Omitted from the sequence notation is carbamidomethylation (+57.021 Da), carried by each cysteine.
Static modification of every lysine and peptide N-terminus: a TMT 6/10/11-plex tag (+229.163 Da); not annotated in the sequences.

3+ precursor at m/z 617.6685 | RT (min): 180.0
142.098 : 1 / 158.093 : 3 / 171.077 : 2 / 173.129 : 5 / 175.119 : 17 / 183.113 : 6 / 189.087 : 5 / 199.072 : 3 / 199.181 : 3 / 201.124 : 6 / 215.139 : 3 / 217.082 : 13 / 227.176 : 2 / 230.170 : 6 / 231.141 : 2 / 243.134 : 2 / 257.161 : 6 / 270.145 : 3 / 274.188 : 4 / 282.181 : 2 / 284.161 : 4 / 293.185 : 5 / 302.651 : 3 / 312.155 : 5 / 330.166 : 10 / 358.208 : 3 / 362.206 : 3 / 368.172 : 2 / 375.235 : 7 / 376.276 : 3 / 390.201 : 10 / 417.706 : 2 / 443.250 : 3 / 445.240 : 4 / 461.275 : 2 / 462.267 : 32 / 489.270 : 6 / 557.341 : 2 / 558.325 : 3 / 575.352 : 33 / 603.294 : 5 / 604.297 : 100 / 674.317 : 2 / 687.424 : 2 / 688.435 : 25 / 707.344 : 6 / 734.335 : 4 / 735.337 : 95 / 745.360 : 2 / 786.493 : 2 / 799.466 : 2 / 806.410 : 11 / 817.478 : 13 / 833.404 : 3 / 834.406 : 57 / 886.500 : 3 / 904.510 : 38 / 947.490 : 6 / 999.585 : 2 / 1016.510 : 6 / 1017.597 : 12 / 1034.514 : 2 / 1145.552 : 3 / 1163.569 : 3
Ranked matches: {"CVDMVISELISTVR": 0.99}
Calculated monoisotopic mass: 1849.9844 Da
Share of listed intensity explained: 93%
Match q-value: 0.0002
Taxon: Homo sapiens
Precursor neutral mass: 1849.984 Da
Residues whose order the peaks leave open: none
Peak identities:
158.093  y1-NH3+
171.077  int ST-H2O
173.129  int IS-CO
175.119  y1+
183.113  int IS-H2O
189.087  int ST
199.072  int SE-H2O
199.181  int LI-CO
201.124  int IS
215.139  int EL-CO
217.082  int SE
227.176  int LI
230.170  intact tag
243.134  int EL
257.161  y2-NH3+
274.188  y2+
312.155  int ISE-H2O
330.166  int ISE
358.208  y3-NH3+
362.206  a1+
375.235  y3+
390.201  b1+
443.250  int ISEL
445.240  y4-NH3+
461.275  a2+
462.267  y4+
489.270  b2+
557.341  y5-H2O+
558.325  y5-NH3+
575.352  y5+
604.297  b3+
688.435  y6+
707.344  a4+
735.337  b4+
799.466  y7-H2O+
806.410  a5+
817.478  y7+
834.406  b5+
886.500  y8-H2O+
904.510  y8+
947.490  b6+
999.585  y9-H2O+
1016.510  b7-H2O+
1017.597  y9+
1034.514  b7+
1145.552  b8-H2O+
1163.569  b8+

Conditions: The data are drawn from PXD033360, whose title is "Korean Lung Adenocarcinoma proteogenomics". The origin of the sample is Homo sapiens. Experimental condition: material: lung tissue; clinical group: never-smoker lung adenocarcinoma without EGFR or ALK alteration; extract: tryptic peptides, high-pH reversed-phase fraction, global proteome; fraction: 16. The digestion used trypsin. Acquisition: HCD on Q Exactive.